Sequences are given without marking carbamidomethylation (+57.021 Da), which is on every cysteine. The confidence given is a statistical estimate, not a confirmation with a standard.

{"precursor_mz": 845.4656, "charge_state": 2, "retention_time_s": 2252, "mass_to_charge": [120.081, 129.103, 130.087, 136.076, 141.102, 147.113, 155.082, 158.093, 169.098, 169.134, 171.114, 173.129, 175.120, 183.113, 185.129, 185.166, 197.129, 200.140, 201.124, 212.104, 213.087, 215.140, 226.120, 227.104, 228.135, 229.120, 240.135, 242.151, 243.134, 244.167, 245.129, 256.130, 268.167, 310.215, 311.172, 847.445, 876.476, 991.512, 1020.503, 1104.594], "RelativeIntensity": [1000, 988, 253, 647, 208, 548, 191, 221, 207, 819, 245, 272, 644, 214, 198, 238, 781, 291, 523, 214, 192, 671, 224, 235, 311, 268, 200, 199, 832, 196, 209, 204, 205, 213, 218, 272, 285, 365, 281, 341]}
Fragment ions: 147.113: y1 +K; 876.476: y8; 991.512: y9 +D; 1104.594: y10 +L; 243.134: b2 +IE; 129.103: y1-H2O; 130.087: y1-NH3; 215.140: a2; 310.215: internal PVL; 120.081: Imm-F
Top hit: IEFPVLDSSSQLQVK
ID confidence: 90%
Formula: C76H124N18O25
Theoretical neutral mass: 1688.8985 Da
Error: +10.7 ppm
Share of listed intensity explained: 38%
Cleavages seen: 5 of 14
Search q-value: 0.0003
From protein: CD109 antigen (CD109, H0VAE7)
Residues: 406-420
Protein's organism: Cavia porcellus
Observed mass: 1688.917 Da

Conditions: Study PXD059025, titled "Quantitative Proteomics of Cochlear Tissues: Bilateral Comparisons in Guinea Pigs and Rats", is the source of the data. The study's record names Rattus norvegicus and Cavia porcellus. Recorded for this sample: run type: fraction series; material: cochlea (whole tissue); health: healthy; extract: SDS-PAGE in-gel trypsin digest; fraction: gel slice 2. Proteolytic enzyme: trypsin. Acquisition: HCD on Q Exactive.